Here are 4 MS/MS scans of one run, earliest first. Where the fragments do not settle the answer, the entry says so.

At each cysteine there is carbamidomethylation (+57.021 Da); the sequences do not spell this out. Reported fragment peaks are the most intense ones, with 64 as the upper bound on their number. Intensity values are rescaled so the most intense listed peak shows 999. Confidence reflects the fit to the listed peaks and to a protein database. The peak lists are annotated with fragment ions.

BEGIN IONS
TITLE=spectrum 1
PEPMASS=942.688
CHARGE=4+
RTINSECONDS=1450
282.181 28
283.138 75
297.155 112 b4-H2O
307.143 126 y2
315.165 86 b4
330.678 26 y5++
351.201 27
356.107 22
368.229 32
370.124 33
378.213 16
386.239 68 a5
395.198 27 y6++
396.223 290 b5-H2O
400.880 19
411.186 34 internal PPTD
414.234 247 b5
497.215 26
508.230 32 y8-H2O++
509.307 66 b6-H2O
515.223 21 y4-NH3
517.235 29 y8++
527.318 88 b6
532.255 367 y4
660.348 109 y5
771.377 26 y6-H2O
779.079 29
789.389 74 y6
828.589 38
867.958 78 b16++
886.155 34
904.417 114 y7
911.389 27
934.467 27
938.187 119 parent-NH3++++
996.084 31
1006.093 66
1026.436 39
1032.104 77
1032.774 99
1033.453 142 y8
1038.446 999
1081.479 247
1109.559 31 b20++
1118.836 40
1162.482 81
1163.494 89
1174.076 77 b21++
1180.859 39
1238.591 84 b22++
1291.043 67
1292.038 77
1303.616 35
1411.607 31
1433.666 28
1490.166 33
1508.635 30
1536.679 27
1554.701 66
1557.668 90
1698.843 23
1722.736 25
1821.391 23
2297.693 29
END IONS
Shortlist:
  GGLSVIKPPTDEQQQRPQEEEEEEEDEKPQCK picked at isotope +1 | 55%
  other | 45%

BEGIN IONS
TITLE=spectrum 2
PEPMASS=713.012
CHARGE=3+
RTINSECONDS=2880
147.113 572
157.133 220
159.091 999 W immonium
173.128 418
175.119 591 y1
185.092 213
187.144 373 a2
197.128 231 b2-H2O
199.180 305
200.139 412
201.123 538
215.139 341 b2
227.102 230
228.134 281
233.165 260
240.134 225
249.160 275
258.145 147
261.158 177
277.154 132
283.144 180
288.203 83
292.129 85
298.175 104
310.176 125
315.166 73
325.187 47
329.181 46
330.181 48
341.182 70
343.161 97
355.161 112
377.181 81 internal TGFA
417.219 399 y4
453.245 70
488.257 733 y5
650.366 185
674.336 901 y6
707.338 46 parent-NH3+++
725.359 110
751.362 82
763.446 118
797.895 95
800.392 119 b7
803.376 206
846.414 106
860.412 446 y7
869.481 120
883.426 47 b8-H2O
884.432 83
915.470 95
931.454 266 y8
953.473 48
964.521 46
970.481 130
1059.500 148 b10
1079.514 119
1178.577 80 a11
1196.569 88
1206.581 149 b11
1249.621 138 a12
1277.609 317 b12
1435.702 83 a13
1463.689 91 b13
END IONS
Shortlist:
  LTGRDQETTGFAWWAGNAR | 99%
Molecular formula: C94H137N29O29 | Monoisotopic mass: 2136.0137 Da | Matched intensity: 48% | Termini: one end was not made by the enzyme

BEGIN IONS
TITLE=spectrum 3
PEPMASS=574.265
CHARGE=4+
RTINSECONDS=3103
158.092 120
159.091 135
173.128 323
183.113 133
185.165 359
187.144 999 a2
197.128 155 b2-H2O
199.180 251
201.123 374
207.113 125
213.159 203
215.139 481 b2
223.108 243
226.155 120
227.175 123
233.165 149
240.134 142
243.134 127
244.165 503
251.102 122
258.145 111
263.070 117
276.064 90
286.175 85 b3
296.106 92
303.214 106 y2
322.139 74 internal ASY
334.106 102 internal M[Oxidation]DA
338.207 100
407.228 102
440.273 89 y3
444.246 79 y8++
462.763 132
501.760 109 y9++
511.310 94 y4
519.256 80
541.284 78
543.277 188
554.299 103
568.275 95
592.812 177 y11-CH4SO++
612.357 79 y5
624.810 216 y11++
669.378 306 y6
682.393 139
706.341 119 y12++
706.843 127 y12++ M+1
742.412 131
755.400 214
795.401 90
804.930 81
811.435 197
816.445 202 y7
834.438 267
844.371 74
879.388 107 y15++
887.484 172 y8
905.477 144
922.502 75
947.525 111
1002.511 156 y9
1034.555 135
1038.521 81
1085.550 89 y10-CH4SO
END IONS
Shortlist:
  TLASYADCYVM[Oxidation]DAFGTAHRK picked at isotope +1 | 99%
Molecular formula: C99H149N27O32S2 | Monoisotopic mass: 2292.0303 Da | Matched intensity: 39%

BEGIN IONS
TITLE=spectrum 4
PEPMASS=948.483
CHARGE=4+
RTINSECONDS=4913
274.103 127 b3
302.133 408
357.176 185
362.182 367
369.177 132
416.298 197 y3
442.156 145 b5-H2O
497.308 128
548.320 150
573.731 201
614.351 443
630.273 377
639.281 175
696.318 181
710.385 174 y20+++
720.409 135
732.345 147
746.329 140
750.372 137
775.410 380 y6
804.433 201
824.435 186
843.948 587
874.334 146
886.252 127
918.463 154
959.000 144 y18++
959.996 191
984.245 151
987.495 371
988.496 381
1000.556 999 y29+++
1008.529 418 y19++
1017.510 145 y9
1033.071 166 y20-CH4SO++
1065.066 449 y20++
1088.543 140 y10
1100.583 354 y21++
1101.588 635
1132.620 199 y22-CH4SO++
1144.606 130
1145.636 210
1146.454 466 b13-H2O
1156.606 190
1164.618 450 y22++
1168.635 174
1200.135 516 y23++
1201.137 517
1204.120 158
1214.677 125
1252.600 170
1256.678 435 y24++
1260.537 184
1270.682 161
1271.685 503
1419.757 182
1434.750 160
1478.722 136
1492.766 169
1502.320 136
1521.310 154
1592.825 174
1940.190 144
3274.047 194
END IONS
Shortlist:
  TGDDAGDGTTTATILAQAIVSEGLKNVTAGANPM[Oxidation]DLKR picked at isotope +2 | 90%
Molecular formula: C157H266N46O60S | Monoisotopic mass: 3787.8898 Da | Matched intensity: 36%

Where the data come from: Peptides were generated by digestion with trypsin. The instrument used was Q Exactive HF.